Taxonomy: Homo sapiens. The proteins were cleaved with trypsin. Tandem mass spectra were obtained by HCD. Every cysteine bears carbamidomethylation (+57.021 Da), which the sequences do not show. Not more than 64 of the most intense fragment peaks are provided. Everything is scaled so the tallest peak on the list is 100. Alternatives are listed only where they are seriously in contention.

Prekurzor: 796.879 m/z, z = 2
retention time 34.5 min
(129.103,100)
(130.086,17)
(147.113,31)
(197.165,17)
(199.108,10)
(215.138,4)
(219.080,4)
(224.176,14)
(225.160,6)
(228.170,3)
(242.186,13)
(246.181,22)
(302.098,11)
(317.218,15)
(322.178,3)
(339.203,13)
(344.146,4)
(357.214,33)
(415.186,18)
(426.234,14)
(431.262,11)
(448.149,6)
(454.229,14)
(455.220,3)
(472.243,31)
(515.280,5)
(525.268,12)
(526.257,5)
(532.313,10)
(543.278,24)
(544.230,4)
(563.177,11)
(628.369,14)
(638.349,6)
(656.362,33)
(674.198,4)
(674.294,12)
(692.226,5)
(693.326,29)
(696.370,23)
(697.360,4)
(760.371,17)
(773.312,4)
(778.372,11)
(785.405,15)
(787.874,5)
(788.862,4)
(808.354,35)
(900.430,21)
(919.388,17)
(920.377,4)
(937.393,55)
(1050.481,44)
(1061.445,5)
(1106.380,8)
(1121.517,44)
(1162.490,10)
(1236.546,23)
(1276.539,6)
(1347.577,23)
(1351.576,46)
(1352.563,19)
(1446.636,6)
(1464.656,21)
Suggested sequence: KLDDAIEDCTN(+0.98)AVK
Match probability: 0.99
Modifications: deamidation on N11
Theoretical neutral mass: 1591.7400 Da
Share of listed intensity explained: 81%
Protein match: DnaJ homolog subfamily C member 7 (DNAJC7, Q99615)
Location: 309-322
Measured neutral mass: 1591.743 Da
Order taken from the database: C9-N11
Identified fragments: 129.103: y1-H2O, 937.393: y8, 1351.576: y12, 1121.517: y10, 1050.481: y9, 808.354: y7, 357.214: b3, 656.362: b6, 147.113: y1, 472.243: b4, 693.326: y6, 543.278: b5, 1236.546: y11, 1347.577: b12, 246.181: y2, 1464.656: y13, 900.430: b8, 415.186: LDDA internal, 919.388: y8-H2O, 130.086: y1-NH3, 785.405: b7, 317.218: y3, 224.176: b2-H2O, 454.229: b4-H2O, 628.369: a6, 242.186: b2, 339.203: b3-H2O, 674.294: b12++, 525.268: b5-H2O, 302.098: DDA internal, 448.149: CTN(+0.98)A internal, 638.349: b6-H2O, 1276.539: b11, 225.160: b2-NH3, 1446.636: b13, 526.257: b5-NH3, 515.280: y5-H2O, 787.874: precursor-H2O++, 920.377: y8-NH3, 344.146: LDD internal, 455.220: b4-NH3, 228.170: y2-H2O